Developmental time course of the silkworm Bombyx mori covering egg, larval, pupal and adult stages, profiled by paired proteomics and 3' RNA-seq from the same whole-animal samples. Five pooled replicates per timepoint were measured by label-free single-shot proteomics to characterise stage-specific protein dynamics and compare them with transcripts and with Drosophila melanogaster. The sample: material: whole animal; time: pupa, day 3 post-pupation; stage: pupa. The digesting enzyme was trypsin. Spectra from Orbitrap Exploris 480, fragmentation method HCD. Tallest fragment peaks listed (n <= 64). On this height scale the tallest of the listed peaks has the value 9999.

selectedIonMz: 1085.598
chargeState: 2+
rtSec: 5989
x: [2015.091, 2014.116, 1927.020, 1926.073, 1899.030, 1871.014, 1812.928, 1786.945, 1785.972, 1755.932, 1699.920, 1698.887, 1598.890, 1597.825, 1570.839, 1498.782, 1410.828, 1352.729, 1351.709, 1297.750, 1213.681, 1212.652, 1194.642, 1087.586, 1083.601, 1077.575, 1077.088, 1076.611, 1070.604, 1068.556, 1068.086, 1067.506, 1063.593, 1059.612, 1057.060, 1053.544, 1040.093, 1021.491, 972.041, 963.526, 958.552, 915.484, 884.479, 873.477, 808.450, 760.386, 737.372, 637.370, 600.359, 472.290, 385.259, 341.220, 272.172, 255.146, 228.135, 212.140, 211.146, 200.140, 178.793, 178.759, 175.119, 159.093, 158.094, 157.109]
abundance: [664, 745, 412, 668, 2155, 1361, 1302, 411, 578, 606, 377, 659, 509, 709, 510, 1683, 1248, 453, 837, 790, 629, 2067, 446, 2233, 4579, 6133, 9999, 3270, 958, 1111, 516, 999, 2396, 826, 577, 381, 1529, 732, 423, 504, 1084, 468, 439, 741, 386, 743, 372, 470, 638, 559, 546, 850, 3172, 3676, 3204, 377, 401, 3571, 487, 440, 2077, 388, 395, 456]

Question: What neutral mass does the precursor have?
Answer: 2169.181 Da, where the mass equals 2 times (m/z − 1.00728).

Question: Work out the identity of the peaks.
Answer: 175.119 y1 | 272.172 y2 | 385.259 y3 | 472.290 y4 | 760.386 y6 | 873.477 y7 | 1083.601 y9 | 1212.652 y10 | 915.484 y16²⁺ | 972.041 y17²⁺ | 228.135 b2 | 341.220 b3 | 958.552 b9 | 1087.586 b10 | 1297.750 b12 | 1410.828 b13 | 1570.839 b14 | 1698.887 b15 | 1899.030 b17 | 157.109 y1-H2O | 158.094 y1-NH3 | 255.146 y2-NH3 | 1194.642 y10-H2O | 1351.709 y11-NH3 | 1498.782 y12-NH3 | 1597.825 y13-NH3 | 1755.932 y15-NH3 | 1812.928 y16-NH3 | 963.526 y17-NH3²⁺ | 637.370 b7-H2O | 884.479 b16-H2O²⁺ | 200.140 a2 | 1077.088 precursor-NH3²⁺ | 211.146 int PI

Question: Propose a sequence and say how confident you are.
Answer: NILGGTVFREPILC(cam)QSIPR
Probability correct: 99%

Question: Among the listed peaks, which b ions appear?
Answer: b2, b3, b9, b10, b12, b13, b14, b15 and b17.

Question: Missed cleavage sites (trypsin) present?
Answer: The enzyme failed to cut after R9, giving a count of 1.

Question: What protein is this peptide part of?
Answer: Isocitrate dehydrogenase [NADP] (100101164, Q1HQ47), residues 126 to 144.